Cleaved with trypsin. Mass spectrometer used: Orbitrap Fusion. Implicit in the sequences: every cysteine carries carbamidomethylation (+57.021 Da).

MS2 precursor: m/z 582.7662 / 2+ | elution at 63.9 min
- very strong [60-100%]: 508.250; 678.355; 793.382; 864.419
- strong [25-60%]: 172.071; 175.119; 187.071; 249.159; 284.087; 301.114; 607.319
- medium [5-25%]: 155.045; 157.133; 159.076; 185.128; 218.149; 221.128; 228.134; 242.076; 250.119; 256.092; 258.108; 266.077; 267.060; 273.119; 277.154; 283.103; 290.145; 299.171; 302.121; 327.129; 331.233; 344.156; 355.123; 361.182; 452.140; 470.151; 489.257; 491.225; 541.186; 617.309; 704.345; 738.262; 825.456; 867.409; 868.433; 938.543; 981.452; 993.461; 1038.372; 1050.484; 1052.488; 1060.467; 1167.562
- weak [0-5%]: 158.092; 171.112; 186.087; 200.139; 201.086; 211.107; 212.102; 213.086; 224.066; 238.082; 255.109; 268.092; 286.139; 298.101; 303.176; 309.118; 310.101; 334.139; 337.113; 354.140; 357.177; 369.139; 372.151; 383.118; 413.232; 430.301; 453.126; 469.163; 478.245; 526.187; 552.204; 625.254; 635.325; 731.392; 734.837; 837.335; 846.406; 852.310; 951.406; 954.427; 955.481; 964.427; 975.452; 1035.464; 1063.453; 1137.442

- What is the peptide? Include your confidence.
    NGEADAVFADR (0.99)

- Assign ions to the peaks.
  {"y1": 175.12, "y2": 290.15, "y3": 361.18, "y4": 508.25, "y5": 607.32, "y6": 678.36, "y7": 793.38, "y8": 864.42, "y9": 993.46, "y10": 1050.48, "b2": 172.07, "b3": 301.11, "b4": 372.15, "y1-NH3": 158.09, "y3-NH3": 344.16, "y4-NH3": 491.23, "y8-H2O": 846.41, "y9-H2O": 975.45, "b2-NH3": 155.05, "b3-H2O": 283.10, "b3-NH3": 284.09, "b4-H2O": 354.14, "b4-NH3": 355.12, "b5-H2O": 469.16, "b5-NH3": 470.15, "b6-NH3": 541.19, "a3": 273.12, "int GE-CO": 159.08, "int AV": 171.11, "int GE": 187.07, "int EA": 201.09, "int GEA": 258.11, "int DAV": 286.14, "int FAD": 334.14, "int ADAV": 357.18}
Likely interfering peptide: YLGENPDSHDADVIAK [z=3] - y2 218.15, b2 277.15, y3 331.23, y4 430.30, y7 731.39, y9 955.48, y11 1167.56